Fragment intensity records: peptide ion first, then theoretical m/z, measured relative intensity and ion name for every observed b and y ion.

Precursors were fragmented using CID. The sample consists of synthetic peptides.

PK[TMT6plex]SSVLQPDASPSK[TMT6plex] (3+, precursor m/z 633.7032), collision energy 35
* (271.679, 2) <b3²⁺>
* (280.684, 7) <y3²⁺>
* (324.200, 2) <y4²⁺>
* (359.718, 1) <y5²⁺>
* (364.729, 5) <b5²⁺>
* (376.276, 12) <y1>
* (421.271, 11) <b6²⁺>
* (455.318, 7) <b2>
* (463.308, 6) <y2>
* (465.758, 55) <y7²⁺>
* (485.300, 100) <b7²⁺>
* (529.788, 9) <y8²⁺>
* (533.827, 3) <b8²⁺>
* (542.350, 8) <b3>
* (560.361, 96) <y3>
* (586.330, 5) <y9²⁺>
* (591.340, 10) <b9²⁺>
* (626.859, 8) <b10²⁺>
* (647.393, 25) <y4>
* (670.375, 79) <b11²⁺>
* (679.380, 3) <y11²⁺>
* (718.430, 12) <y5>
* (722.896, 2) <y12²⁺>
* (728.450, 13) <b5>
* (762.417, 8) <b13²⁺>
* (833.457, 4) <y6>
* (841.534, 11) <b6>
* (930.509, 81) <y7>
* (969.593, 45) <b7>
* (1058.568, 2) <y8>
* (1252.710, 1) <b10>
* (1339.742, 1) <b11>

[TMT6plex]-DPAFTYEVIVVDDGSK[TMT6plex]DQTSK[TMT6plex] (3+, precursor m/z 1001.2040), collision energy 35
* (345.197, 31) <b1>
* (346.711, 3) <y4²⁺>
* (376.276, 11) <y1>
* (404.224, 1) <y5²⁺>
* (442.250, 1) <b2>
* (463.308, 8) <y2>
* (513.287, 9) <b3>
* (564.355, 6) <y3>
* (582.853, 3) <y6²⁺>
* (654.880, 91) <y8²⁺>
* (660.355, 9) <b4>
* (692.414, 45) <y4>
* (712.393, 58) <y9²⁺>
* (761.403, 12) <b5>
* (769.907, 13) <y10²⁺>
* (807.441, 11) <y5>
* (819.441, 16) <y11²⁺>
* (868.975, 20) <y12²⁺>
* (924.466, 6) <b6>
* (925.517, 19) <y13²⁺>
* (975.051, 17) <y14²⁺>
* (1039.573, 8) <y15²⁺>
* (1053.509, 20) <b7>
* (1098.085, 4) <b16²⁺>
* (1121.104, 8) <y16²⁺>
* (1152.578, 29) <b8>
* (1155.599, 64) <b17²⁺>
* (1164.699, 4) <y6>
* (1171.628, 13) <y17²⁺>
* (1219.628, 7) <b18²⁺>
* (1245.162, 10) <y18²⁺>
* (1251.731, 5) <y7>
* (1265.661, 17) <b9>
* (1270.152, 3) <b19²⁺>
* (1280.681, 2) <y19²⁺>
* (1308.752, 14) <y8>
* (1313.668, 7) <b20²⁺>
* (1329.207, 100) <y20²⁺>
* (1364.730, 13) <b10>
* (1423.779, 45) <y9>
* (1463.798, 9) <b11>
* (1538.806, 14) <y10>
* (1578.825, 22) <b12>
* (1637.875, 7) <y11>
* (1693.852, 39) <b13>
* (1736.943, 7) <y12>
* (1850.027, 2) <y13>

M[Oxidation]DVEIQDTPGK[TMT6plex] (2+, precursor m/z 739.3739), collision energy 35
* (263.070, 5) <b2>
* (362.138, 11) <b3>
* (376.276, 8) <y1>
* (433.297, 4) <y2>
* (491.181, 13) <b4>
* (494.287, 1) <y7²⁺>
* (530.350, 100) <y3>
* (558.809, 2) <y8²⁺>
* (604.265, 24) <b5>
* (608.343, 4) <y9²⁺>
* (631.398, 29) <y4>
* (665.856, 1) <y10²⁺>
* (732.323, 2) <b6>
* (746.425, 15) <y5>
* (847.350, 15) <b7>
* (874.483, 34) <y6>
* (948.398, 32) <b8>
* (987.567, 15) <y7>
* (1045.451, 1) <b9>
* (1102.472, 2) <b10>
* (1116.610, 12) <y8>

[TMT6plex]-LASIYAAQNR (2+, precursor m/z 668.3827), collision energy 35
* (289.162, 3) <y2>
* (343.254, 57) <b1>
* (414.291, 36) <b2>
* (417.220, 4) <y3>
* (488.258, 14) <y4>
* (501.323, 30) <b3>
* (559.295, 15) <y5>
* (614.407, 46) <b4>
* (722.358, 46) <y6>
* (777.471, 45) <b5>
* (835.442, 22) <y7>
* (848.508, 45) <b6>
* (919.545, 35) <b7>
* (922.474, 59) <y8>
* (993.511, 100) <y9>
* (1047.604, 15) <b8>
* (1161.646, 17) <b9>

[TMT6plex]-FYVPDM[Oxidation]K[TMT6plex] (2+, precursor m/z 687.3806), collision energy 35
* (376.276, 6) <y1>
* (377.239, 15) <b1>
* (523.311, 63) <y2>
* (540.302, 38) <b2>
* (638.338, 11) <y3>
* (639.370, 89) <b3>
* (735.391, 61) <y4>
* (736.423, 14) <b4>
* (834.459, 17) <y5>
* (851.450, 100) <b5>
* (997.523, 17) <y6>
* (998.485, 7) <b6>